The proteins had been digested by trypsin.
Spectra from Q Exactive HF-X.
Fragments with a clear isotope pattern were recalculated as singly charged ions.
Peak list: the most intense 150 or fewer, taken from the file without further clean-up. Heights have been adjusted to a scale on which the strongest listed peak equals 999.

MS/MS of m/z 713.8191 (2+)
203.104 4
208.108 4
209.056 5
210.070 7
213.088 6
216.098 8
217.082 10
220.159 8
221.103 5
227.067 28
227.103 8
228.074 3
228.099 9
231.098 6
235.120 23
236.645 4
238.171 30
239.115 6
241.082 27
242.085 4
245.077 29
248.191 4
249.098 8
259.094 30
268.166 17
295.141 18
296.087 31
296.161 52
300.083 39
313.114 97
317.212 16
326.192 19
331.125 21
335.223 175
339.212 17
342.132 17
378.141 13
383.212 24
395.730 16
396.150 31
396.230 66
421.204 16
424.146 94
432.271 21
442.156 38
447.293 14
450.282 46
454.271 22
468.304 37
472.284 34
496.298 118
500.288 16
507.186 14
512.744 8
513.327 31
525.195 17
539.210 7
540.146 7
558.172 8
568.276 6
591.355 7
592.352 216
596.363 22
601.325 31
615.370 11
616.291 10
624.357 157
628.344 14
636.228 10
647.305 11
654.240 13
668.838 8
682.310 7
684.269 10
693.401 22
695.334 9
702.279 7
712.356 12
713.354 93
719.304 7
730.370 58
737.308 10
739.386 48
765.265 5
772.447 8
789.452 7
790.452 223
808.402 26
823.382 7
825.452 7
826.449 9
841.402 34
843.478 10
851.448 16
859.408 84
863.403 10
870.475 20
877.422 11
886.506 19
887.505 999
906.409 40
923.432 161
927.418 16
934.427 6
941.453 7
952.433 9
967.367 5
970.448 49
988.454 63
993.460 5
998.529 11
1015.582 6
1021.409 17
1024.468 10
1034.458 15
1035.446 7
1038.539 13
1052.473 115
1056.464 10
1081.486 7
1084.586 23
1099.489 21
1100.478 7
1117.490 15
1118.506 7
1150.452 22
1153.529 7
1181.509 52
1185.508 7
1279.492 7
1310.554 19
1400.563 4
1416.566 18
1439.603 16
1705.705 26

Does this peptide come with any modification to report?
Yes, it bears phosphorylation on S3 and a heavy SILAC label on R12.

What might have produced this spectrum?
{"EDS[+79.9663]QPPTPVSQR[+6.0201]": "99%"}

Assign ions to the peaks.
887.505 [y8+] | 790.452 [y7+] | 592.352 [y5+] | 396.230 [y3+] | 296.161 [internal PPT] | 442.156 [b4-H3PO4+] | 245.077 [b2+] | 227.067 [b2-H2O+] | 1084.586 [y10-H3PO4+] | 693.401 [y6+] | 870.475 [y8-NH3+] | 395.730 [y7++] | 998.529 [y9-NH3+] | 217.082 [a2+] | 737.308 [b7-H3PO4+] | 216.098 [internal SQ] | 772.447 [y7-H2O+] | 539.210 [b5-H3PO4+] | 228.074 [b2-H2O+ 13C]